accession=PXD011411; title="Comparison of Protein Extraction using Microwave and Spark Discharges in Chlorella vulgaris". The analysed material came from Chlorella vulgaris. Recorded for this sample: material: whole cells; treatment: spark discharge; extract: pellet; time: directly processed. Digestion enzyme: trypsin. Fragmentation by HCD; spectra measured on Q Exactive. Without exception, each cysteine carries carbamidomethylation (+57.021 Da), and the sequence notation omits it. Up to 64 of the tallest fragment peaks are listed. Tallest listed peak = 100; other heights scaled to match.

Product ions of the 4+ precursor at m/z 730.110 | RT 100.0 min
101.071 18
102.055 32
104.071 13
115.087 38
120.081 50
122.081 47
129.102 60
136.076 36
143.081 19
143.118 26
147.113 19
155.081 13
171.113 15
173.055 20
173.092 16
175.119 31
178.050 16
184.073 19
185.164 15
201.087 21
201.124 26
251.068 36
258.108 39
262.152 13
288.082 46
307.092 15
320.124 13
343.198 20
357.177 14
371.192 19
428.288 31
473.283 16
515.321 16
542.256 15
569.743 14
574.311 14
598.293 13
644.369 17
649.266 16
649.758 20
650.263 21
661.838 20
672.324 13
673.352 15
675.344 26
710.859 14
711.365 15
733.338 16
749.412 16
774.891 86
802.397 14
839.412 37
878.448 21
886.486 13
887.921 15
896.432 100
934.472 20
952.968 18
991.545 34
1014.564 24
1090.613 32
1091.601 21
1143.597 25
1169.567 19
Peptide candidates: {"AAKEPHDGQSGPYEKPPPSAAEAEGLQR": "60%"}
Observed mass: 2916.411 Da
Identified fragments: y1 (175.12) | y4 (473.28) | y13++ (661.84) | b2 (143.08) | a2 (115.09) | imm. Q (101.07) | imm. E (102.06) | imm. Y (136.08)